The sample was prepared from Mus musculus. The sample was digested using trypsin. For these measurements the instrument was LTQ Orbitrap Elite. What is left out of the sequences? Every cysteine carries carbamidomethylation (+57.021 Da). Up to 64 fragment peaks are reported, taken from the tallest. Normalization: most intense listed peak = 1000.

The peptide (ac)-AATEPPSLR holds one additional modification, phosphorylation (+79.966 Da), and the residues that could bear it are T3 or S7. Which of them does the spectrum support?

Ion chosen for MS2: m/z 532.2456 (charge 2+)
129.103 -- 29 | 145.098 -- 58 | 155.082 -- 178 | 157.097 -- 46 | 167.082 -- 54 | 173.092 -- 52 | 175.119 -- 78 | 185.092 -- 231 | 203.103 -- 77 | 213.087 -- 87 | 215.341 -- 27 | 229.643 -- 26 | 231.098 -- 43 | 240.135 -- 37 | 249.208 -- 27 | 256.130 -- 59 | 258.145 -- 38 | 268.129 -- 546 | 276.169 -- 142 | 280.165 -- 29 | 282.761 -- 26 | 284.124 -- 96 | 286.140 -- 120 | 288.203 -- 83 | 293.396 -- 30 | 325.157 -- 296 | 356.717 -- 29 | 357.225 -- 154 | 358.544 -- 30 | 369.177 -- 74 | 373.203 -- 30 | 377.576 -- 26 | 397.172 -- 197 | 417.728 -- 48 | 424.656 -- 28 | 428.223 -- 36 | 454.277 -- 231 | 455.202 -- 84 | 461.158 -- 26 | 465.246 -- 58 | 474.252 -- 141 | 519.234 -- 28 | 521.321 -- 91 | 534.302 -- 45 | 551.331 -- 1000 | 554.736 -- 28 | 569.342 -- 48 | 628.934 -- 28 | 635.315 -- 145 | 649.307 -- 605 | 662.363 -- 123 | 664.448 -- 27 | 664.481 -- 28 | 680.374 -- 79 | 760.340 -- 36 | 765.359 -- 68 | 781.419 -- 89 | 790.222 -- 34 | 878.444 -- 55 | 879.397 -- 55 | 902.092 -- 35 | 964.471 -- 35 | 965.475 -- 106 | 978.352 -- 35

Modified at S7: (ac)-AATEPPS(ph)LR. Modification at S7 explains b3 at 286.140, y5++ at 325.157 and y5 at 649.307; modification at T3 does not.

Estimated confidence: very high, 99%
Peak annotations: {"551.331": "y5-H3PO4", "649.307": "y5", "268.129": "b3-H2O", "325.157": "y5++", "185.092": "b2", "454.277": "y4-H3PO4", "397.172": "b4-H2O", "155.082": "internal-AT-H2O", "357.225": "y3-H3PO4", "276.169": "y5-H3PO4++", "286.140": "b3", "781.419": "y7-H3PO4", "213.087": "internal-TE-H2O", "455.202": "y3", "288.203": "y2", "680.374": "y6-H3PO4", "175.119": "y1", "203.103": "internal-TE-CO", "145.098": "internal-AT-CO", "879.397": "y7", "167.082": "b2-H2O", "173.092": "internal-AT", "157.097": "a2", "231.098": "internal-TE", "258.145": "a3", "760.340": "y6-H2O"}